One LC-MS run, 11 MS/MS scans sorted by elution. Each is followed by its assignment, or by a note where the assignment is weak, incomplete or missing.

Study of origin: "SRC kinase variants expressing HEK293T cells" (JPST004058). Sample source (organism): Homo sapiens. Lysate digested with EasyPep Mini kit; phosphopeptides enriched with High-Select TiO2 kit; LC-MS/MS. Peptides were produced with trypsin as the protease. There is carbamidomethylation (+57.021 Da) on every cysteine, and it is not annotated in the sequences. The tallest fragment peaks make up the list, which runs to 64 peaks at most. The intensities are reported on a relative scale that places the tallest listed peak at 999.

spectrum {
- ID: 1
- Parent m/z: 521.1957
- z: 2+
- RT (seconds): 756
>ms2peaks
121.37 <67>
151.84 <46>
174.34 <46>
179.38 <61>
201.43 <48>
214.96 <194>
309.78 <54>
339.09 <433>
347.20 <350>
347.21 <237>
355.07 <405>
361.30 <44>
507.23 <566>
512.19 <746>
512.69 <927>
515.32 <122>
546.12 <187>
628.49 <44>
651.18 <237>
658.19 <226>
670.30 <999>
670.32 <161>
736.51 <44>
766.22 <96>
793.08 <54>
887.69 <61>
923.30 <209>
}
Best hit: QY(ph)YCATR
Posterior probability: 0.99
Chemical formula: C41H61N12O16PS
Precursor mass error: -1.8 ppm
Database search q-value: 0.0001
Order taken from the database: Q1-Y2, T6-R7
Fragment assignments:
347.20: y3
355.07: b2-NH3
507.23: y4
512.19: parent-H2O²⁺
512.69: parent-NH3²⁺
670.30: y5
766.22: b5

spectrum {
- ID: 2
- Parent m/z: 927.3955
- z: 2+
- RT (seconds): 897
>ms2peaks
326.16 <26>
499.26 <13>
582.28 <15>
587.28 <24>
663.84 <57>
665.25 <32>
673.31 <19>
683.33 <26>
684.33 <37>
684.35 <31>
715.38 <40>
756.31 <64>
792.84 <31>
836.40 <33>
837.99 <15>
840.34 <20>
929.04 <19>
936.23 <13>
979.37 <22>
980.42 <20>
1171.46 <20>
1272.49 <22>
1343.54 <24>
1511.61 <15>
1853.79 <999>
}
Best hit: SPSAPAATSSASSSTSSY(ph)K
Posterior probability: 0.60
Next best: SPSAPAATSSASSSTSS(ph)YK (confidence 0.10); SPSAPAATSSASSSTS(ph)SYK (confidence 0.10); SPSAPAATSSASSST(ph)SSYK (confidence 0.05)
The fragments leave the site open.
Fragment assignments (best match):
582.28: b7
665.25: y5
683.33: b8
756.31: y15²⁺
979.37: y9-H2O
1171.46: y11
1272.49: y12
1343.54: y13
1511.61: y15

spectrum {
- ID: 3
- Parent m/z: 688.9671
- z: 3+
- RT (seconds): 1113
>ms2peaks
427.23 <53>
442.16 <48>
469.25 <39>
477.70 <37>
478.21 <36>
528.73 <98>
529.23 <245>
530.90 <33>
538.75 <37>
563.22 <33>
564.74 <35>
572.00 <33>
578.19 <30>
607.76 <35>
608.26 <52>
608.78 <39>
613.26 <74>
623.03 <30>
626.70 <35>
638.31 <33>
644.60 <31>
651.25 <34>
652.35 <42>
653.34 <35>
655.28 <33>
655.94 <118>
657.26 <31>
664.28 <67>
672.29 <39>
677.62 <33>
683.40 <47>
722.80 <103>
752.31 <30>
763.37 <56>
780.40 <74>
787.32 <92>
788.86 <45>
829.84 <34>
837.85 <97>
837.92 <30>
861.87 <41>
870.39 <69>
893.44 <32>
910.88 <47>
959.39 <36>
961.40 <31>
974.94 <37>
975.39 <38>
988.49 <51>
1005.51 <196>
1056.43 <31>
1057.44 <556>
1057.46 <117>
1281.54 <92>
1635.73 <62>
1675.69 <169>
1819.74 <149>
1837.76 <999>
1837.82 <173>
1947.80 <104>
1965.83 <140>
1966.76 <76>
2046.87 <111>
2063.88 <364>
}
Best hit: VQYTETEPYHNY(ph)RER
Posterior probability: 0.80
Next best: VQYTETEPY(ph)HNYRER (confidence 0.20)
The fragments leave the site open.
Fragment assignments (best match):
477.70: y6²⁺
607.76: y8²⁺
608.26: y8²⁺ M+1
613.26: y13³⁺
655.94: y14³⁺
672.29: y9²⁺
722.80: y10²⁺
787.32: y11²⁺
837.85: y12²⁺
910.88: y13-NH3²⁺
1819.74: y13-H2O
1837.76: y13
1947.80: y14-H2O
1965.83: y14

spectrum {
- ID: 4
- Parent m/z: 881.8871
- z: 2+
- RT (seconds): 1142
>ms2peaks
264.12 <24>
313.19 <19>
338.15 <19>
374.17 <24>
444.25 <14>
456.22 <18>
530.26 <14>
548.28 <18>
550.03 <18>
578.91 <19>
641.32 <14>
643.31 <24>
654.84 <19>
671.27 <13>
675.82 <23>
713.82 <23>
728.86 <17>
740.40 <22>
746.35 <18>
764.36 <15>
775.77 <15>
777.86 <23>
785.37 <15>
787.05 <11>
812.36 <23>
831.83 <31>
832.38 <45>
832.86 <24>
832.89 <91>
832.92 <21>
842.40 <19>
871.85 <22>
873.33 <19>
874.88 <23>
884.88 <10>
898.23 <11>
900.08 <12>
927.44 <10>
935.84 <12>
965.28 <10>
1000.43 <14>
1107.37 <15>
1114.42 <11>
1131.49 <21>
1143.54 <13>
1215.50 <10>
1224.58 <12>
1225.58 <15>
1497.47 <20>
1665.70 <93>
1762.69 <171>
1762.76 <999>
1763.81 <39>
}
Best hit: HAEPLTDTGSET(ph)PTAR
Posterior probability: 0.35
Next best: HAEPLTDTGS(ph)ETPTAR (confidence 0.25); HAEPLTDT(ph)GSETPTAR (confidence 0.20); HAEPLT(ph)DTGSETPTAR (confidence 0.10)
The fragments leave the site open.
Fragment assignments (best match):
338.15: b3
444.25: y4
530.26: b5-H2O
548.28: b5
728.86: y14-H3PO4²⁺
746.35: b7-H2O
764.36: b7
832.89: parent-H3PO4²⁺
1114.42: y10
1215.50: y11
1762.76: parent

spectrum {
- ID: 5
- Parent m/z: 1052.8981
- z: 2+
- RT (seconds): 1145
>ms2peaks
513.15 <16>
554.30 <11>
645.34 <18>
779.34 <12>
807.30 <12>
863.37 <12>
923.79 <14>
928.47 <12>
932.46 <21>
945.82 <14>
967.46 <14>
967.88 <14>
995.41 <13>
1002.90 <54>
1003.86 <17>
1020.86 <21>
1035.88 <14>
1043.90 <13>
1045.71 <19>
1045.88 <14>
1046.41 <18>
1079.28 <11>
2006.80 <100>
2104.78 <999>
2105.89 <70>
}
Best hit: NDS(ph)DPTY(ph)GQQGHPNTWK
Posterior probability: 0.35
Next best: NDS(ph)DPT(ph)YGQQGHPNTWK (confidence 0.10); NDS(ph)DPTYGQQGHPNT(ph)WK (confidence 0.05); NDSDPT(ph)Y(ph)GQQGHPNTWK (confidence 0.05)
The fragments leave the site open.
Fragment assignments (best match):
645.34: y5
967.46: y8
1043.90: parent-H2O²⁺
2104.78: parent

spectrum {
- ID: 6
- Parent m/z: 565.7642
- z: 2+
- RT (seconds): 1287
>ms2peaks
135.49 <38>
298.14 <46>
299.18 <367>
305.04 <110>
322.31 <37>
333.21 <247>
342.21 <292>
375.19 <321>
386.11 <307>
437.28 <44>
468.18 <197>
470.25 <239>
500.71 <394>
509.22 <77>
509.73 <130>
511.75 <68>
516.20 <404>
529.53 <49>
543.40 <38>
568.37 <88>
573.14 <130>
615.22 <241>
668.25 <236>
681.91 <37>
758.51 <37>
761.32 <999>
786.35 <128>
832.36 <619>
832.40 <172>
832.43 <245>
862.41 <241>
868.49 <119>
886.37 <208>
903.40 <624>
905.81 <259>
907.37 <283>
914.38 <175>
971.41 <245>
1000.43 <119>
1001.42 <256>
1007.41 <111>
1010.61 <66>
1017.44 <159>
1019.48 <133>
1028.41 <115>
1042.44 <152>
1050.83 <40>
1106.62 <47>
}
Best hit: INAANY(ph)ASVK
Posterior probability: 0.99
Chemical formula: C46H76N13O18P
Precursor mass error: -2.7 ppm
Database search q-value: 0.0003
Order taken from the database: N5-A7, S8-K10
Fragment assignments:
299.18: b3
333.21: y3
500.71: y9-NH3²⁺
509.22: y9²⁺
761.32: y6
832.36: y7
886.37: y8-NH3
903.40: y8
1017.44: y9

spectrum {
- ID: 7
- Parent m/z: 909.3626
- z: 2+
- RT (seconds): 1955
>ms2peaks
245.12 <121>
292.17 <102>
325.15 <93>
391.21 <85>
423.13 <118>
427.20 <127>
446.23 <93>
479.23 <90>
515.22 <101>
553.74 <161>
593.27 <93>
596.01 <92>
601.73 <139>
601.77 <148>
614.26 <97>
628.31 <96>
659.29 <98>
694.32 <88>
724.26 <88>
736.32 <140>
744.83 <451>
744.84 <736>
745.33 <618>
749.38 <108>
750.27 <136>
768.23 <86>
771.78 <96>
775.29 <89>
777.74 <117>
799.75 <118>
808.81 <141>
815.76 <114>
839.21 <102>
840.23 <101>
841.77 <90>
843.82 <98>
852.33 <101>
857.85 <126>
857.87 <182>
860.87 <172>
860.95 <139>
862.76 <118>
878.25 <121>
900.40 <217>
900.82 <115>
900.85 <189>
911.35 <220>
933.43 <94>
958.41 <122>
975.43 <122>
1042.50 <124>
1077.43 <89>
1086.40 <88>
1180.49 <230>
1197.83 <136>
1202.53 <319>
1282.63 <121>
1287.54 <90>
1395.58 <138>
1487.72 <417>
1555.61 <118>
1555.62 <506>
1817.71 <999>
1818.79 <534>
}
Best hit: DFCSQSCLSTY(ph)ELK
Posterior probability: 0.90
Chemical formula: C73H113N18O30PS2
Precursor mass error: +3.2 ppm
Order taken from the database: D1-F2, S4-Q5, S6-C7, L8-K14
Fragment assignments:
423.13: b3
614.26: y4-H2O
900.85: parent-NH3²⁺
933.43: y7
1180.49: y9
1395.58: y11
1555.62: y12
1817.71: parent

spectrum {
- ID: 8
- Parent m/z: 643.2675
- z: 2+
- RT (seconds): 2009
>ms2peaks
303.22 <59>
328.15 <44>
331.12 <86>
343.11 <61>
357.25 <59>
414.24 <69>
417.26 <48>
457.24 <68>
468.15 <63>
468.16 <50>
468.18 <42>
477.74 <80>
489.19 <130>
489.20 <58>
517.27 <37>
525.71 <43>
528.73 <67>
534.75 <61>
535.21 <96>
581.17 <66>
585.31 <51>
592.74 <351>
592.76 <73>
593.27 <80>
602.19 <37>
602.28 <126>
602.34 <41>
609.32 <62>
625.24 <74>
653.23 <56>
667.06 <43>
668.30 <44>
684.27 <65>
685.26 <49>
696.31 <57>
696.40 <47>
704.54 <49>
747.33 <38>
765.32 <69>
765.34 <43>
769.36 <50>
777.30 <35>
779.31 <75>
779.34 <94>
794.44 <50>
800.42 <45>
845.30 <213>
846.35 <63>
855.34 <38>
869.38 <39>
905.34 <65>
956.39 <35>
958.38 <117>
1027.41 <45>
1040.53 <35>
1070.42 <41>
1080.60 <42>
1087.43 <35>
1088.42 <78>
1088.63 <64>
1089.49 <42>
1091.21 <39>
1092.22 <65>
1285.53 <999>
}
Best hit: TPEIY(ph)LAY(ph)R
Posterior probability: 0.99
Chemical formula: C53H82N12O21P2
Precursor mass error: +0.9 ppm
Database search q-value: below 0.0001
Order taken from the database: A7-R9
Fragment assignments:
328.15: b3
489.19: y3
535.21: y7-H2O²⁺
592.74: y8²⁺
602.28: y4
684.27: b5
779.34: b6-H2O
845.30: y5
958.38: y6
1070.42: y7-NH3
1087.43: y7
1285.53: parent

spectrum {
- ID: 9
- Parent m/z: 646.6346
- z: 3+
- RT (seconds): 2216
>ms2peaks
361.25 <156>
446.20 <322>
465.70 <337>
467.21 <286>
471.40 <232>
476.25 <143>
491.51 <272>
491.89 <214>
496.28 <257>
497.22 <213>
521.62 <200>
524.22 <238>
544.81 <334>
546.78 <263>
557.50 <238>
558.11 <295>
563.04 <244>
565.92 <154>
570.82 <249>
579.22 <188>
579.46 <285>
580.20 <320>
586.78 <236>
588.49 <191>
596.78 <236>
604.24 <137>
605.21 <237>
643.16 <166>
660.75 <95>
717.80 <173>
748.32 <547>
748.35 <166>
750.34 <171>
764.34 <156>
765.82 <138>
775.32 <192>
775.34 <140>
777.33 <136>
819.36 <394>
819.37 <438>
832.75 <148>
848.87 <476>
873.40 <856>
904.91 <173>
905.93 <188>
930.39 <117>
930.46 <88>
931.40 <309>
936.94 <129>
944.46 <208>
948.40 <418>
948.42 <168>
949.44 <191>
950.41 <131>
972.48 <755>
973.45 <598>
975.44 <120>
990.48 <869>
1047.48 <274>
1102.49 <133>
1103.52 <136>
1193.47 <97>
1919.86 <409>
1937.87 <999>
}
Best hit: QLY(ph)HLGVVEAY(ph)SGLTK
Posterior probability: 0.90
Chemical formula: C82H130N20O30P2
Precursor mass error: +4.3 ppm
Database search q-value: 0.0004
Order taken from the database: Q1-L2, Y3-V7, Y11-G13, L14-K16
Fragment assignments:
361.25: y3
446.20: b7²⁺
465.70: y8-H2O²⁺
586.78: b10-H2O²⁺
605.21: b4-NH3
748.32: y6
775.32: b6-NH3
819.36: y7
848.87: y14²⁺
873.40: b7-H2O
930.39: y8-H2O
948.40: y8
972.48: b8-H2O
973.45: b8-NH3
990.48: b8
1047.48: y9
1102.49: b9-NH3
1937.87: parent

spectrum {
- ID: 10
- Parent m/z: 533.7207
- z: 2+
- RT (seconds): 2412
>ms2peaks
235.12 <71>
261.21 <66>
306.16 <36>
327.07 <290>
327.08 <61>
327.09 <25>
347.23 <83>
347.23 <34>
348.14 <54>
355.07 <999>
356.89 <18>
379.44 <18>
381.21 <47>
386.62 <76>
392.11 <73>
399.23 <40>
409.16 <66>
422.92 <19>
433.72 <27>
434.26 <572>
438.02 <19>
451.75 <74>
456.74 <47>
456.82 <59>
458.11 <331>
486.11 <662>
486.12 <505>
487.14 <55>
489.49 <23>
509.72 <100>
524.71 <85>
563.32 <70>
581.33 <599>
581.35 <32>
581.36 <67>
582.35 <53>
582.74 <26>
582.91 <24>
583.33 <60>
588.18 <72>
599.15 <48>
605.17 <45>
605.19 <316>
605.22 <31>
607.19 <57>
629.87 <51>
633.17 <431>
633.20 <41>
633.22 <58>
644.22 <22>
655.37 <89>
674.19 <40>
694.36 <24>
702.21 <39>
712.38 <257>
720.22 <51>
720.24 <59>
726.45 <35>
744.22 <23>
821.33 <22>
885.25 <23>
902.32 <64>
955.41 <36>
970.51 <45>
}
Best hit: (pyro)-QY(ph)MFSSLK
Posterior probability: 0.99
Chemical formula: C46H68N9O16PS
Precursor mass error: +2.4 ppm
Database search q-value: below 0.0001
Order taken from the database: S6-K8
Fragment assignments:
327.07: a2
347.23: y3
355.07: b2
434.26: y4
458.11: a3
486.11: b3
524.71: parent-H2O²⁺
563.32: y5-H2O
581.33: y5
605.19: a4
633.17: b4
694.36: y6-H2O
702.21: b5-H2O
712.38: y6
720.22: b5
902.32: b7-H2O
955.41: y7

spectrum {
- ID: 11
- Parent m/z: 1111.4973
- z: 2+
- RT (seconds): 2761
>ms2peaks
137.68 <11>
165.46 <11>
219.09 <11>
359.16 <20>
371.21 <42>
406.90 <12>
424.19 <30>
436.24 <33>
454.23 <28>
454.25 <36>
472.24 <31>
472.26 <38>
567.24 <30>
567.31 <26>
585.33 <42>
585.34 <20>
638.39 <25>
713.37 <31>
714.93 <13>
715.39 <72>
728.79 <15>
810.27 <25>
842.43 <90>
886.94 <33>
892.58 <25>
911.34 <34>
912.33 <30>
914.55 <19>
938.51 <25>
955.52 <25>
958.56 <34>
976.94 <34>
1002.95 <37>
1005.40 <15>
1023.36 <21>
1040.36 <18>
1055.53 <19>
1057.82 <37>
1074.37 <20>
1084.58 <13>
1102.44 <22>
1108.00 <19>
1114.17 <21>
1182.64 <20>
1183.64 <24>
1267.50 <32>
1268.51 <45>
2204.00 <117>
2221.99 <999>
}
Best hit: EAASILQELQVETY(ph)GSM(ox)EK
Posterior probability: 0.95
Chemical formula: C91H149N22O38PS
Precursor mass error: -2.7 ppm
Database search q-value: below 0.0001
Order taken from the database: E1-S4, Q10-V11, E12-T13, G15-K19
Fragment assignments:
359.16: b4
454.23: b5-H2O
472.24: b5
567.24: y5
567.31: b6-H2O
585.33: b6
713.37: b7
810.27: y6
842.43: b8
955.52: b9
1002.95: y17-NH3²⁺
1040.36: y8
1182.64: b11
1183.64: b11 M+1
1267.50: y10
1268.51: y10 M+1
2221.99: parent